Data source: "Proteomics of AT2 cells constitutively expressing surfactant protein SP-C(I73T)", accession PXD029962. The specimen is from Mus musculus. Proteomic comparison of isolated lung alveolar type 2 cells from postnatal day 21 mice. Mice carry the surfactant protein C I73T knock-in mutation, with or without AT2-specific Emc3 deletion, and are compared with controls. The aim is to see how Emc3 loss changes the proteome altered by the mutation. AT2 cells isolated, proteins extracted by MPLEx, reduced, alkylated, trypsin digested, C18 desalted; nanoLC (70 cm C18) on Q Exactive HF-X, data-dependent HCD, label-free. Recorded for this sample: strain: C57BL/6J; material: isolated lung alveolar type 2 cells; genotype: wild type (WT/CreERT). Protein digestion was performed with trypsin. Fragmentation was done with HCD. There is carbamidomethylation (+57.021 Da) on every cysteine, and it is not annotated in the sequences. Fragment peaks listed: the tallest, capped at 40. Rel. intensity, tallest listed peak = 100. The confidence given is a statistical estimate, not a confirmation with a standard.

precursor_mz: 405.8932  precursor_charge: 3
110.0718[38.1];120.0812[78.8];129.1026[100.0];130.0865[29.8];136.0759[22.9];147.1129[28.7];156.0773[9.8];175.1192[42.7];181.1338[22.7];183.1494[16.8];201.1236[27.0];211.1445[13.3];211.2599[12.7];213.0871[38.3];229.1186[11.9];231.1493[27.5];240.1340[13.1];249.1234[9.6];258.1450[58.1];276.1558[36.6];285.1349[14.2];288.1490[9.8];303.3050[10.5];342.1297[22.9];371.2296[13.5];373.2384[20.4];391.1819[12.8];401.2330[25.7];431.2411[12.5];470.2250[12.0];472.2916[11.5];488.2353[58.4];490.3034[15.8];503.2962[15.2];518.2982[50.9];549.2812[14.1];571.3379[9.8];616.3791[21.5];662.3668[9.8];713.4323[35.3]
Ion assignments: 147.1129 is y1 +K, 276.1558 is y2 +E, 391.1819 is y3 +D, 488.2353 is y4 +P, 371.2296 is b3 +KIE, 518.2982 is b4 +F, 129.1026 is y1-H2O, 130.0865 is y1-NH3, 258.1450 is y2-H2O, 470.2250 is y4-H2O, 490.3034 is a4, 342.1297 is int. PDE, 120.0812 is imm(F)
Peptide call: KIEFPLPDEK - high
Modified residues: none | Formula: C57H90N12O17 | Precursor mass error: +2.5 ppm | Cleavages seen: 6 of 9 | Protein: 26S proteasome regulatory subunit 4 (Psmc1, P62192) | Residues: 350-359 | Measured neutral mass: 1214.658 Da | Order not fixed by the main ion series: K1-E3, P5-L6